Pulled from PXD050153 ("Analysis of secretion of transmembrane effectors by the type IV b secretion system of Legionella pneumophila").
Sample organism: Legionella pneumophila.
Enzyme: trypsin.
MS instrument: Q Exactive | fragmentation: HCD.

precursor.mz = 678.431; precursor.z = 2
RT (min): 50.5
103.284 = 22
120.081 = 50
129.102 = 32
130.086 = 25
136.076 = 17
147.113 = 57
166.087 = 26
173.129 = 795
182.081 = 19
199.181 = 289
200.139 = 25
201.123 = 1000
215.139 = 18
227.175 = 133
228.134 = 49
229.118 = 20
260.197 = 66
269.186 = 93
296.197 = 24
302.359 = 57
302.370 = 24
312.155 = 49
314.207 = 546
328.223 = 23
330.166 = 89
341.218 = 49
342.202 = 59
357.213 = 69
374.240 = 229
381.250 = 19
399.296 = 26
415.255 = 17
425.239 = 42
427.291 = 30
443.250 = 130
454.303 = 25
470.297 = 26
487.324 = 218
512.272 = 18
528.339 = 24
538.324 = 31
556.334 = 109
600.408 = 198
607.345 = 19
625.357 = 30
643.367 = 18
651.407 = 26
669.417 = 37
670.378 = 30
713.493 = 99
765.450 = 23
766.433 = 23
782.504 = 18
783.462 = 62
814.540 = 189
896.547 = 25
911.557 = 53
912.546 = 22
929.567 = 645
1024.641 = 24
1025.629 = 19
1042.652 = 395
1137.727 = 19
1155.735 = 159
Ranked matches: {"SLLIDTLLLNLK": 0.99}
Modified residues: none; Share of listed intensity explained: 88%; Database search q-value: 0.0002; Precursor neutral mass: 1354.847 Da; Peptide ends: one end was not made by the enzyme; Residues the ladder does not order: S1-L2
Annotation:
| m/z | ion |
|---|---|
| 129.102 | y1-H2O |
| 130.086 | y1-NH3 |
| 147.113 | y1 |
| 173.129 | a2 |
| 199.181 | internal LL-CO |
| 200.139 | internal LN-CO |
| 201.123 | b2 |
| 215.139 | internal TL |
| 227.175 | internal LL |
| 228.134 | internal LN |
| 229.118 | internal ID |
| 260.197 | y2 |
| 296.197 | b3-H2O |
| 312.155 | internal IDT-H2O |
| 314.207 | b3 |
| 328.223 | internal TLL |
| 330.166 | internal IDT |
| 341.218 | internal LLN |
| 342.202 | internal LID |
| 357.213 | y3-NH3 |
| 374.240 | y3 |
| 399.296 | a4 |
| 427.291 | b4 |
| 443.250 | internal LIDT |
| 454.303 | internal LLLN |
| 470.297 | y4-NH3 |
| 487.324 | y4 |
| 600.408 | y5 |
| 625.357 | b6-H2O |
| 643.367 | b6 |
| 713.493 | y6 |
| 814.540 | y7 |
| 911.557 | y8-H2O |
| 912.546 | y8-NH3 |
| 929.567 | y8 |
| 1024.641 | y9-H2O |
| 1025.629 | y9-NH3 |
| 1042.652 | y9 |
| 1137.727 | y10-H2O |
| 1155.735 | y10 |